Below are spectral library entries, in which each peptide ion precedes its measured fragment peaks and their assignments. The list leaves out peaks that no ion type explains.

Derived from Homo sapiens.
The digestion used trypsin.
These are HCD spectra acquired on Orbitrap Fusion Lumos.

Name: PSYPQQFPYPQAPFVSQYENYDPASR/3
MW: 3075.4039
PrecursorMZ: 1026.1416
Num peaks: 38
175.119 10 y1
217.133 11 internal FP-28
226.118 36 internal PQ
245.128 17 internal FP
297.155 35 internal PQA
316.165 7 internal APF
344.196 10 internal PFV
354.176 13 internal PQQ
430.240 100 y4
501.245 11 internal PQQF
545.268 15 y5
557.271 15 internal PYPQA
573.265 8 b5
640.346 14 internal PQAPFV
683.314 12 b6-18
701.324 21 b6
708.328 10 y6
761.359 12 internal PQQFPY
820.393 9 a7
822.373 20 y7
830.382 10 b7-18
836.881 13 y14^2
837.382 23 y14^2 isotope
848.392 31 b7
872.399 11 y15^2
951.411 25 y8
984.953 17 y17^2
985.458 25 y17^2 isotope
1080.512 10 a9
1108.508 38 b9
1114.478 42 y9
1242.536 13 y10
1243.535 16 y10 isotope
1329.570 57 y11
1404.649 32 b12
1428.625 10 y12
1429.640 13 y12 isotope
1672.756 51 y14
Probability: 0.99

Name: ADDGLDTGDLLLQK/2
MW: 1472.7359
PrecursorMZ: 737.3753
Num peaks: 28
129.102 16 y1-18
147.113 16 y1
159.076 12 a2
187.071 27 b2
242.150 16 internal LQ
257.161 13 y2-18
258.145 31 y2-17
275.171 22 y2
286.140 24 internal DGL
288.083 22 internal DDG
302.099 15 b3
341.109 11 b4-18
359.120 29 b4
387.188 7 internal GLDT
388.256 39 y3
401.167 15 internal DDGL
444.209 34 a5
472.204 9 b5
501.340 19 y4
614.424 17 y5
729.450 7 y6
786.473 33 y7
887.519 43 y8
984.535 11 y9-18
1002.546 100 y9
1115.630 12 y10
1172.652 13 y11
1287.682 7 y12
Probability: 0.99

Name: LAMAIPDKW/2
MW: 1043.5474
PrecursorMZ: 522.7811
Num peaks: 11
104.053 40 imm M
157.133 34 a2
159.092 21 imm W
185.128 32 b2
316.169 24 b3
333.192 13 y2
387.206 24 b4
545.273 100 y4
658.355 21 y5
729.393 20 y6
860.433 15 y7
Probability: 0.99